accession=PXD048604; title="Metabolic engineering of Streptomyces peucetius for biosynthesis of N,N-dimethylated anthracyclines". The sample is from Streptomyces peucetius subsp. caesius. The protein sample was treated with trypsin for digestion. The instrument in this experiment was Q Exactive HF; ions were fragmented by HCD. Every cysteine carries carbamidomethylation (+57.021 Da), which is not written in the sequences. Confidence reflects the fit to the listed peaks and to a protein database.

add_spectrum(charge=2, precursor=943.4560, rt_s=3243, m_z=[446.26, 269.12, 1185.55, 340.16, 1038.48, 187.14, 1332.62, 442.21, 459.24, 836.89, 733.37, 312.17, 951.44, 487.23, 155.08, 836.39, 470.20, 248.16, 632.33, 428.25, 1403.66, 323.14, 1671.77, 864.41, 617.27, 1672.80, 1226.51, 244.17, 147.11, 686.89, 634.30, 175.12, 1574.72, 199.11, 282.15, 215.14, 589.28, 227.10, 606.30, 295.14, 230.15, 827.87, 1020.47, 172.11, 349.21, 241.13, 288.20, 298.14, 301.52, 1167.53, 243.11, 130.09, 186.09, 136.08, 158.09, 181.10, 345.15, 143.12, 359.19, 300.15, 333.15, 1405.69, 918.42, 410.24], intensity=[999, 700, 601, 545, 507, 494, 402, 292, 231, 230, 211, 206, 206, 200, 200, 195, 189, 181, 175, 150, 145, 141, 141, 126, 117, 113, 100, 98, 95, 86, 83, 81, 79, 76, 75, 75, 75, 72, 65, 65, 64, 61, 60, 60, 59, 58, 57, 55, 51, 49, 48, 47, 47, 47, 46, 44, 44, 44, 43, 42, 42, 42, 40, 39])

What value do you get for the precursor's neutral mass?
The m/z less the proton mass (1.00728), all multiplied by 2, is 1884.897 Da.

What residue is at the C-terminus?
K (lysine).

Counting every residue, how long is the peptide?
The peptide is 18 residues long.

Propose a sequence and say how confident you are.
#1 TIPGNAFFSSMTGEPTTK - 99%

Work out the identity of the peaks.
y1-17 at 130.09 | y1 at 147.11 | internal PG at 155.08 | internal NA-28 at 158.09 | internal PT-18 at 181.10 | internal NA at 186.09 | a2 at 187.14 | internal PT at 199.11 | b2 at 215.14 | internal EP at 227.10 | y2-18 at 230.15 | internal GNA at 243.11 | y2 at 248.16 | internal PGN at 269.12 | internal PTT-18 at 282.15 | internal PTT at 300.15 | internal NAF at 333.15 | internal PGNA at 340.16 | y3 at 349.21 | y4-18 at 428.25 | y4 at 446.26 | internal PGNAF at 487.23 | y6 at 632.33 | internal PGNAFF at 634.30 | y7 at 733.37 | y16-17^2 at 827.87 | y16^2 at 836.39 | y16^2 iso1 at 836.89 | y9 at 951.44 | y10-18 at 1020.47 | y10 at 1038.48 | y11 at 1185.55 | y12 at 1332.62 | y13 at 1403.66 | y15 at 1574.72 | y16 at 1671.77

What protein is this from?
DUF2771 domain-containing protein (OGH68_16170, A0ABY6I9G3), residues 118 to 135.

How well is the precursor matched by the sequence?
The error is +2.5 ppm relative to the theoretical m/z of 943.4537.

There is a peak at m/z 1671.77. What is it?
The ion y16 gives the peak at m/z 1671.77; it corresponds to the last 16 residues (PGNAFFSSMTGEPTTK), charge 1+.

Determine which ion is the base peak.
Assignment for m/z 446.26: y4, i.e. the last 4 residues (PTTK), charge 1+.